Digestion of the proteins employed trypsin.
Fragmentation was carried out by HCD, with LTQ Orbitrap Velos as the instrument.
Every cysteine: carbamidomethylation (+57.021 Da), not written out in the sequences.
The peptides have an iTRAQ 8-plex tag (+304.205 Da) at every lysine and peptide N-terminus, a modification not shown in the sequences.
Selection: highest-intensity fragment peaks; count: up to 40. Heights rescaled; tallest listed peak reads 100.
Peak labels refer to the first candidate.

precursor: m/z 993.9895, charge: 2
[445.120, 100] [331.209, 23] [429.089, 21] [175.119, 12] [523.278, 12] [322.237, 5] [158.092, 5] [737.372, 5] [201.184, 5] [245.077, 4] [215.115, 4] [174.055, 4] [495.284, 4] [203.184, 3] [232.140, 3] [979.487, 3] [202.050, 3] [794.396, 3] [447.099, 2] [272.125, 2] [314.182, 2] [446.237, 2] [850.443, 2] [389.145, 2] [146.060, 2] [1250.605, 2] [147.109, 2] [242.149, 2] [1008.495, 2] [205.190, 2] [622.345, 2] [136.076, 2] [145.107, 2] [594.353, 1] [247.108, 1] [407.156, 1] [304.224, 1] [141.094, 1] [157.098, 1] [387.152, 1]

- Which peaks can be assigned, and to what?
  331.209 [y_3] | 175.119 [y_1] | 523.278 [b_1] | 158.092 [y_1-NH3] | 737.372 [b_3] | 215.115 [y_2-NH3] | 495.284 [a_1] | 232.140 [y_2] | 979.487 [y_8] | 794.396 [b_4] | 272.125 [internal-VDG] | 314.182 [y_3-NH3] | 446.237 [y_4] | 850.443 [y_7] | 1250.605 [b_8] | 1008.495 [b_6] | 622.345 [b_2] | 136.076 [immonium Y] | 594.353 [a_2] | 407.156 [internal-QYD] | 387.152 [internal-DGVD]

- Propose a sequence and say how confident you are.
  W[Dioxidation]VDGVDEIQYDVGR
Estimated probability: 90%

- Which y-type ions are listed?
  y1, y2, y3, y4, y7 and y8.